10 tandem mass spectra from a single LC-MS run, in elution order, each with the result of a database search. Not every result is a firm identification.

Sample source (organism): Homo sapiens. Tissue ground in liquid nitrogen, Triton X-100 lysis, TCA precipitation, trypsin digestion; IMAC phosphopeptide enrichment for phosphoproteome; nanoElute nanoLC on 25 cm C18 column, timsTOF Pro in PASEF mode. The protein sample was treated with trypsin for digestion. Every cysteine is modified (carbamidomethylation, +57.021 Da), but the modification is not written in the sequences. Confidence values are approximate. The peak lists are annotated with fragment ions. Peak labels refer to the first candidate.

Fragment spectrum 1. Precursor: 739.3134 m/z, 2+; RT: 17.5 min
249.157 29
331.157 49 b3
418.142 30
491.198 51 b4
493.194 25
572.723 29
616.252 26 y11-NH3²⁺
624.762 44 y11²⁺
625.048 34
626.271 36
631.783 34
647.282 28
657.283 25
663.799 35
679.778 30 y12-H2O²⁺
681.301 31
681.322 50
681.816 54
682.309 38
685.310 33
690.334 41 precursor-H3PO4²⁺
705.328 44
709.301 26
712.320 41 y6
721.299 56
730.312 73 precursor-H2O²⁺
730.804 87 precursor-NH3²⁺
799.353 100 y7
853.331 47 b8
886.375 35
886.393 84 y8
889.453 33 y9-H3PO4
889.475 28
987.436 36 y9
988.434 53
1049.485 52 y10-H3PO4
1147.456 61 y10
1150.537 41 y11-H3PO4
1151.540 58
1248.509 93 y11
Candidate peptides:
  TQTCTSSSLS(ph)PTK, probability 0.90
  TQTCTSSSLSPT(ph)K, probability 0.05
The doubt is over which residue is modified.

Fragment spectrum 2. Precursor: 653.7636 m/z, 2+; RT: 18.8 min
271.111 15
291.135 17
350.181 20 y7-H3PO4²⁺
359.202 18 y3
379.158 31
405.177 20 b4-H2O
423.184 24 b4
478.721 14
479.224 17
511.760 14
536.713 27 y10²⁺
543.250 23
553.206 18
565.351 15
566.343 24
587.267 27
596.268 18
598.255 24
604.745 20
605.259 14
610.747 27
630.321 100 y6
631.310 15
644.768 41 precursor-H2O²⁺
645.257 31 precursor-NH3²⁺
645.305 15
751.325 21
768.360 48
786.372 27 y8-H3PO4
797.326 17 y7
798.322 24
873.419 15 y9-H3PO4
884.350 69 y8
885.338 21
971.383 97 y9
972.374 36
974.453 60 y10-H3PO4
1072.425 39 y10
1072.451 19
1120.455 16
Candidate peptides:
  SFTSSS(ph)PSSPSR, probability 0.98

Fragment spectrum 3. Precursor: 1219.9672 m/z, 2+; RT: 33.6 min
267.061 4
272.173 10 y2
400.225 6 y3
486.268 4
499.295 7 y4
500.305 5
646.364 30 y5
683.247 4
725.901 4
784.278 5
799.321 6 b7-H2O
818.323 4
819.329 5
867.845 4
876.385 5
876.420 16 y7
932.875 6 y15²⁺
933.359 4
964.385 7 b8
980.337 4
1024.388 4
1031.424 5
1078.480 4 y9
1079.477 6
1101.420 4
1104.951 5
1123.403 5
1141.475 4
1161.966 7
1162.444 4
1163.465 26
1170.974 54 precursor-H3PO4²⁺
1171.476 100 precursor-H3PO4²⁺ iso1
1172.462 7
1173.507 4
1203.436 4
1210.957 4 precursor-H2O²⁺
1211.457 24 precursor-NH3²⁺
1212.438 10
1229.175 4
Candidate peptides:
  NESEDNKFS(ph)DDSDDDFVQPR, probability 0.80
  NESEDNKFSDDS(ph)DDDFVQPR, probability 0.05
The doubt is over which residue is modified.

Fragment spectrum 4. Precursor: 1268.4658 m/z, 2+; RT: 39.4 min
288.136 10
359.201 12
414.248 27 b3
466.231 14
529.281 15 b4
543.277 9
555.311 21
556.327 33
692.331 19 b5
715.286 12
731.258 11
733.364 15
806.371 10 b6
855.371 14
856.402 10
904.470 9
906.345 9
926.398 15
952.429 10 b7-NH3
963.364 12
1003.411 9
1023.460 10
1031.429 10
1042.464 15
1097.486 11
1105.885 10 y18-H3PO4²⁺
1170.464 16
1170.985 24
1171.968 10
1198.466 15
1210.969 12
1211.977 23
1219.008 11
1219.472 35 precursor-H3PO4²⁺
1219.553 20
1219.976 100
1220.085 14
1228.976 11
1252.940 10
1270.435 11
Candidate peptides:
  KVWDYNYDDES(ph)DS(ph)DTEAAPR, probability 0.45
  KVWDYNYDDES(ph)DSDT(ph)EAAPR, probability 0.10
  KVWDYNYDDESDS(ph)DT(ph)EAAPR, probability 0.10
  KVWDYNY(ph)DDESDS(ph)DTEAAPR, probability 0.10
The doubt is over which residue is modified.

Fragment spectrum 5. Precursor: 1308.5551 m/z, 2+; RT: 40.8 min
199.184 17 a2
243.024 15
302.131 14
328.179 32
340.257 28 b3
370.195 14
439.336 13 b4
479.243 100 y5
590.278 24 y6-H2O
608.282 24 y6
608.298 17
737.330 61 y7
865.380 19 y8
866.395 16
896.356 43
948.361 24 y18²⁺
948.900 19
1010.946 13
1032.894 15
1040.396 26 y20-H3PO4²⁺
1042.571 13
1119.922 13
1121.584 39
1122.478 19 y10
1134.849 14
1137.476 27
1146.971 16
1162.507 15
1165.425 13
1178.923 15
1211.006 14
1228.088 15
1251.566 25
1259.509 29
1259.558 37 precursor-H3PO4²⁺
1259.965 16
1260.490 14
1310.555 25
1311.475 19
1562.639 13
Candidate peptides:
  ILLVDS(ph)PGM(ox)GNADDEQQEEGTSSK, probability 0.90

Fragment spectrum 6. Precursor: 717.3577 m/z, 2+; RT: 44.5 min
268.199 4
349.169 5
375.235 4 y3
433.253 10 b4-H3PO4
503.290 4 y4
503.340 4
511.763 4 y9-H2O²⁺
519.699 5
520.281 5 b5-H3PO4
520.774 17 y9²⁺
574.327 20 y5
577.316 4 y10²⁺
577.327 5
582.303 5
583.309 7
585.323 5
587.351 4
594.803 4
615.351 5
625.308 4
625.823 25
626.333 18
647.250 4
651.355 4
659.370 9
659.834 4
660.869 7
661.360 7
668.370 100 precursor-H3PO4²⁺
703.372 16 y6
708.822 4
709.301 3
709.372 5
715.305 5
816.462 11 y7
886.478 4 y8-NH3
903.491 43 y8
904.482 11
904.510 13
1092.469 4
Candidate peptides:
  LS(ph)IHSLEAQSLR, probability 0.99

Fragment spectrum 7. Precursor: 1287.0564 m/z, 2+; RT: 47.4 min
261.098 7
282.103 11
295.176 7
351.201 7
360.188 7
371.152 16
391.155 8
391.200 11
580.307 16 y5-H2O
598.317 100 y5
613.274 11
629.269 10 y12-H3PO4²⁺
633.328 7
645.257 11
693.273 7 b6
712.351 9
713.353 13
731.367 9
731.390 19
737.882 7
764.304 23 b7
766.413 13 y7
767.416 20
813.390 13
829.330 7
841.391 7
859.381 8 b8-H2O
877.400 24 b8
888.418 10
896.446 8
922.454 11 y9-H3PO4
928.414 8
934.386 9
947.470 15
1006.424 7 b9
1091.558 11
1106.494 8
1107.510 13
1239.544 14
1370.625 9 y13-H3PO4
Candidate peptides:
  YETPSDAIEVIS(ph)PASS(ph)PAPPQEK, probability 0.75
  YETPSDAIEVIS(ph)PAS(ph)SPAPPQEK, probability 0.15
The doubt is over which residue is modified.

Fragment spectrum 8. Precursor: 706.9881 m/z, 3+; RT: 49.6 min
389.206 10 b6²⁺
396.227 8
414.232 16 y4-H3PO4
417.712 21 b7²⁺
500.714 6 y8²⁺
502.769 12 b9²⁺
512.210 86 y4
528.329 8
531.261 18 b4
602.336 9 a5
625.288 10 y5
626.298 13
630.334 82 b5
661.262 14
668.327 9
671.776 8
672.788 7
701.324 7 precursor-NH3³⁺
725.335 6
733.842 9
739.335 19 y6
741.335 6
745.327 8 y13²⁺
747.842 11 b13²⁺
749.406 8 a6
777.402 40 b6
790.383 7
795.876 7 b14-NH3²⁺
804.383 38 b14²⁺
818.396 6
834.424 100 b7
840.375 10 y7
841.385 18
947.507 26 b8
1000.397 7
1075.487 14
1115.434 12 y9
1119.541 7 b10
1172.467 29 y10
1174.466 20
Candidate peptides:
  RYPNVFGIGDCTNLPTS(ph)K, probability 0.85
  RYPNVFGIGDCTNLPT(ph)SK, probability 0.15
The doubt is over which residue is modified.

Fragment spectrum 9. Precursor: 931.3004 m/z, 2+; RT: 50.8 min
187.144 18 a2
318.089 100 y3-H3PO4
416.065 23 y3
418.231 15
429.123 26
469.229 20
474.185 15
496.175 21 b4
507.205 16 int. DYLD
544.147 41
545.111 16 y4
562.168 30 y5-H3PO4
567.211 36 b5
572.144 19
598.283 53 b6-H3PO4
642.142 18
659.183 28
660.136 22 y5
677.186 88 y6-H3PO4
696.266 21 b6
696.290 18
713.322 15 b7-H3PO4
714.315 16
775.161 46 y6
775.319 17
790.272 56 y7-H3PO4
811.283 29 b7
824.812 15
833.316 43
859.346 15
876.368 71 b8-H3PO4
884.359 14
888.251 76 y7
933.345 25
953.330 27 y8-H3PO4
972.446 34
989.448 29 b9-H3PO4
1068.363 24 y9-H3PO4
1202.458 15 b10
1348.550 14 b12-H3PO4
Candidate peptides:
  TLS(ph)NAEDYLDDEDS(ph)D, probability 0.55
  T(ph)LSNAEDYLDDEDS(ph)D, probability 0.45
The doubt is over which residue is modified.

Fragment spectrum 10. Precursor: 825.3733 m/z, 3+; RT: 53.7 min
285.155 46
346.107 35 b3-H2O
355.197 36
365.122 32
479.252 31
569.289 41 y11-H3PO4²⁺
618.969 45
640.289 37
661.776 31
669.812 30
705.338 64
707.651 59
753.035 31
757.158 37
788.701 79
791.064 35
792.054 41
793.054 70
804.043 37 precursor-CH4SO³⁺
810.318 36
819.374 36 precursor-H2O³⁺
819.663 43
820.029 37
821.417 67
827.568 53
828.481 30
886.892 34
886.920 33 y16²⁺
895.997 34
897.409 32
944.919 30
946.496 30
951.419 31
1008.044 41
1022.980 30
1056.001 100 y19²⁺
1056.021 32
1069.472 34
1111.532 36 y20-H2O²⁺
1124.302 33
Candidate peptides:
  M(ox)SEPLQSVVDHMATHLGVS(ph)PSR, probability 0.30
  M(ox)SEPLQSVVDHMAT(ph)HLGVSPSR, probability 0.20
  M(ox)SEPLQSVVDHMATHLGVSPS(ph)R, probability 0.05
The doubt is over which residue is modified.